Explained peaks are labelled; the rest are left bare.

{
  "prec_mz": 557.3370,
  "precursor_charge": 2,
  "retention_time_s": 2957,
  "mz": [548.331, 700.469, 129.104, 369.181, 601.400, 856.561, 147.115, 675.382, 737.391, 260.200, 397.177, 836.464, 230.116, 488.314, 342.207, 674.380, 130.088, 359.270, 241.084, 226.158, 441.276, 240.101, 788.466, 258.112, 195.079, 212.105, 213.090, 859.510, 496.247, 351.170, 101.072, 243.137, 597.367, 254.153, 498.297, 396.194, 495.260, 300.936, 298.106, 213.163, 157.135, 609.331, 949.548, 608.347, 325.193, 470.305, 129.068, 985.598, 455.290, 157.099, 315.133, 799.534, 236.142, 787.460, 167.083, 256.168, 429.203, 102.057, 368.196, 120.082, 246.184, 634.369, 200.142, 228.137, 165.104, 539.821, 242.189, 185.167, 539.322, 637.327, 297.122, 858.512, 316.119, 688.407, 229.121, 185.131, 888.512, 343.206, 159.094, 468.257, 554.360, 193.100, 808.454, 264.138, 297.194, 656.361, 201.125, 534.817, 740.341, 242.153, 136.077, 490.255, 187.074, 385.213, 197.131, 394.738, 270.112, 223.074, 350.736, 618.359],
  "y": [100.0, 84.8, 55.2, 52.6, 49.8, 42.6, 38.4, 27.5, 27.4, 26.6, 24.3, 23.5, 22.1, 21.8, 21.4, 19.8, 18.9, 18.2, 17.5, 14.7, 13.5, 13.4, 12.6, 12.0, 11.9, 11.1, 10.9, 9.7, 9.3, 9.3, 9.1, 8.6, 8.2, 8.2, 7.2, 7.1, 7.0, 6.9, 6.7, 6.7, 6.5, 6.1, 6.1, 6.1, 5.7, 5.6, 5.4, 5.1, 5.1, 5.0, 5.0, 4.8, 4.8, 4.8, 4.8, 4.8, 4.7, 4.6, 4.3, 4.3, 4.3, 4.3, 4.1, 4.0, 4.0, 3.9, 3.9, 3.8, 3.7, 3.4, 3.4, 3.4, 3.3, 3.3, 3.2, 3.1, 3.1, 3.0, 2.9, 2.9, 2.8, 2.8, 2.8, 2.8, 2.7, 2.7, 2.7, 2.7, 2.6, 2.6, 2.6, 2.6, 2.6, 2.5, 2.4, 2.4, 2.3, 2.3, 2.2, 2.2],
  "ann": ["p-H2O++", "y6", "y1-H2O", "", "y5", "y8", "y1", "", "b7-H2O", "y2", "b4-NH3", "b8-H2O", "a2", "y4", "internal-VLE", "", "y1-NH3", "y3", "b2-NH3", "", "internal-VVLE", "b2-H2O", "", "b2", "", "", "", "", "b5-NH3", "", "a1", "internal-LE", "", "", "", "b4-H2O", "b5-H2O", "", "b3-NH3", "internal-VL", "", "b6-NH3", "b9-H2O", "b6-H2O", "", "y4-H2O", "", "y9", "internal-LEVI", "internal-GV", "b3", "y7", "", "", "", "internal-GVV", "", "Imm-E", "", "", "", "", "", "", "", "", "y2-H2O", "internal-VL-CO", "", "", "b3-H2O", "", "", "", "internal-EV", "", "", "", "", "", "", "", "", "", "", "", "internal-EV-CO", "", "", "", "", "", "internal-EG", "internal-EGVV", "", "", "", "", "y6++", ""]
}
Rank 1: QEGVVLEVIK, probability 99%
Modified residues: none | Chemical formula: C50H88N12O16 | Calculated mass: 1112.6441 Da | Matched intensity: 68% | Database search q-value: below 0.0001 | Observed mass: 1112.659 Da | Order taken from the database: none

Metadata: Sample details: material: bacterial cells; medium: meat simulation medium; time: exponential growth phase. Cleavage enzyme: trypsin. Which instrument and fragmentation? Q Exactive HF-X and HCD.